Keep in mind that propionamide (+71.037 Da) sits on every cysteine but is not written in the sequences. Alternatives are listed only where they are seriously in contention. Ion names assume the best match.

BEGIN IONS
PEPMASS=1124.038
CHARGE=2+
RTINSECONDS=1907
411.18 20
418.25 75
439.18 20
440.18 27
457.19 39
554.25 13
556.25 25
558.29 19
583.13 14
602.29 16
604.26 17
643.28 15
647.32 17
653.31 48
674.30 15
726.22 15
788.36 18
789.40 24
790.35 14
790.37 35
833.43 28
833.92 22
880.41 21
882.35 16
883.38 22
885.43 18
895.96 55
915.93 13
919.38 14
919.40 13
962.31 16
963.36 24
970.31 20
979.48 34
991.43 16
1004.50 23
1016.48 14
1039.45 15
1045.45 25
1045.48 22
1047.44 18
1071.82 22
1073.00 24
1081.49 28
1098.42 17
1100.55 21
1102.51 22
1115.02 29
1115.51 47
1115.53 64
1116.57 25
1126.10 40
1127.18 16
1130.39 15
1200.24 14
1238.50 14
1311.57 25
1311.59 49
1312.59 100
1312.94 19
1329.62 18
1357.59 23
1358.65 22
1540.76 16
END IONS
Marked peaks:
- 418.25: y4+
- 1115.53: precursor-NH3++
- 895.96: y16++
- 653.31: b6+
- 457.19: b4+
- 790.37: b7+
- 1081.49: b9+
- 789.40: y8+
- 439.18: b4-H2O+
- 554.25: b5+
Sequence: MTSHPVHQYYLTGAQDGSVR (prob. 0.90)
Calculated mass: 2246.0539 Da
Bond coverage: 7 of 19
From protein: DmX-like protein 2 (DMXL2, Q8TDJ6)
Location: 2769-2788
Protein's organism: Homo sapiens
Precursor neutral mass: 2246.061 Da
Stretches of unproven order: M1-H4, Q8-Y9, Y10-T12, G13-D16, G17-R20

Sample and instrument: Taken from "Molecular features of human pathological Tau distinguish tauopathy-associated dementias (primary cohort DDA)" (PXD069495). Species: Homo sapiens. The sample: material: cerebral cortex; clinical group: chronic traumatic encephalopathy; extract: sarkosyl-insoluble fraction. The proteins were cleaved with trypsin. Data acquired on timsTOF Pro.